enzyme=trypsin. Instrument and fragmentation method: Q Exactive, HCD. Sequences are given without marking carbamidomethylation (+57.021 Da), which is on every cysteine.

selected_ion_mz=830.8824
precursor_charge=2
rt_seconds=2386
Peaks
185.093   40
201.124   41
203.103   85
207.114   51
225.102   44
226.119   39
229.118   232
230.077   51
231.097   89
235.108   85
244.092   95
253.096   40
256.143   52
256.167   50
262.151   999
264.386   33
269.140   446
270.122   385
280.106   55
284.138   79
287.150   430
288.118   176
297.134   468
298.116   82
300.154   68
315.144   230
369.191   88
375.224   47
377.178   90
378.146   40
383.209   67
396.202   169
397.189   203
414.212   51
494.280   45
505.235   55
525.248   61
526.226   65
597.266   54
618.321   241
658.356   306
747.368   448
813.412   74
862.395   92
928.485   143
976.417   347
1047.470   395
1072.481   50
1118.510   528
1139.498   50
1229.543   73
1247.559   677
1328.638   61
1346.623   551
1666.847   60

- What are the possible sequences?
    QWVEAANDELQDSR (confident)

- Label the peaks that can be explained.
  262.151 y2; 377.178 y3; 505.235 y4; 618.321 y5; 747.368 y6; 862.395 y7; 976.417 y8; 1047.470 y9; 1118.510 y10; 1247.559 y11; 1346.623 y12; 315.144 b2; 414.212 b3; 1229.543 y11-H2O; 297.134 b2-H2O; 298.116 b2-NH3; 396.202 b3-H2O; 397.189 b3-NH3; 525.248 b4-H2O; 526.226 b4-NH3; 597.266 b5-NH3; 1139.498 b10-NH3; 287.150 a2; 201.124 internal-VE-CO; 229.118 internal-VE; 230.077 internal-ND; 244.092 internal-QD; 300.154 internal-VEA

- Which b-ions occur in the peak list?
  b2 and b3.

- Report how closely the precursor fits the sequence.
  The calculated m/z comes out at 830.8817, for an error of +0.8 ppm.

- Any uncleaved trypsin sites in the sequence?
  No site was missed.